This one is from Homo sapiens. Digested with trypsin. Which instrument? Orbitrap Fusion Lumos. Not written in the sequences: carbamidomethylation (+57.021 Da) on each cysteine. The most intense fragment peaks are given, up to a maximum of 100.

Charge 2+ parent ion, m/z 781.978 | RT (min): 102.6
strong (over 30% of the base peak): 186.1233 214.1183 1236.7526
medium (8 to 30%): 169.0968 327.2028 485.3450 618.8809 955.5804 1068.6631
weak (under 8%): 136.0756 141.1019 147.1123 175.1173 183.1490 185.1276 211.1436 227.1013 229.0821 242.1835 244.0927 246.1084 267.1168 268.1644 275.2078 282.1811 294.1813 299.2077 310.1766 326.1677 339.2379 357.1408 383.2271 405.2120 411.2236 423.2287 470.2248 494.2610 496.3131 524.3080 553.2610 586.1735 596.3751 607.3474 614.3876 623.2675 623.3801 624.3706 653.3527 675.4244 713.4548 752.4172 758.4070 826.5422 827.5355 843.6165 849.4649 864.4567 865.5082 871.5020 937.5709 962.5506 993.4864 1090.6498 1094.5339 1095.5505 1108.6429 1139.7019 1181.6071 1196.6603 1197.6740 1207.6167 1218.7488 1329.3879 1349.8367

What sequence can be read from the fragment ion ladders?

For precursor m/z 781.978 and charge 2+: neutral mass 1561.941 Da.

y series, C-terminal residue first, counted from water plus a proton (19.018):
y1 147.1123: +128.0945 = K
y2 275.2078: +128.0955 = K
y4 485.3450: +210.1372 = possibly L/I + P (order not shown)
y5 614.3876: +129.0426 = E
y6 713.4548: +99.0672 = V
y7 826.5422: +113.0874 = L/I
y8 955.5804: +129.0382 = E
y9 1068.6631: +113.0827 = L/I
y10 1139.7019: +71.0388 = A
y11 1236.7526: +97.0507 = P
y12 1349.8367: +113.0841 = L/I
Whole peptide (MH+) minus the last y ion: 213.11 = possibly G + R, or N + V (order not shown)

b-ion series, N-terminus onward, starting at 1.007 (a proton):
b2 214.1183: +213.1110 = possibly G + R, or N + V (order not shown)
b3 327.2028: +113.0845 = L/I

Combined: {213.1110}LPALELVE{210.1372}KK. These steps give only the mass of each gap. I and L are not distinguished.

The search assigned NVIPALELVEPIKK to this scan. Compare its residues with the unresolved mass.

- NV: calculated 213.111, observed 213.1110
- PI: calculated 210.137, observed 210.1372
The whole peptide comes to 1561.944 Da, against 1561.941 measured.

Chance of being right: 0.99
Annotation: 147.11 [y(1)], 275.21 [y(2)], 485.35 [y(4)], 614.39 [y(5)], 713.45 [y(6)], 826.54 [y(7)], 955.58 [y(8)], 1068.66 [y(9)], 1139.70 [y(10)], 1236.75 [y(11)], 618.88 [y(11)²⁺], 1349.84 [y(12)], 675.42 [y(12)²⁺], 214.12 [b(2)], 327.20 [b(3)], 596.38 [y(5)-H2O], 937.57 [y(8)-H2O], 1218.75 [y(11)-H2O], 310.18 [b(3)-NH3], 186.12 [a(2)], 299.21 [a(3)], 141.10 [internal PA-CO], 169.10 [internal PA], 183.15 [internal IP-CO], 185.13 [internal AL], 211.14 [internal IP], 227.10 [internal EP], 282.18 [internal IPA], 326.17 [internal VEP], 339.24 [internal PIK], 411.22 [internal PALE], 524.31 [internal PALEL], 623.38 [internal PALELV]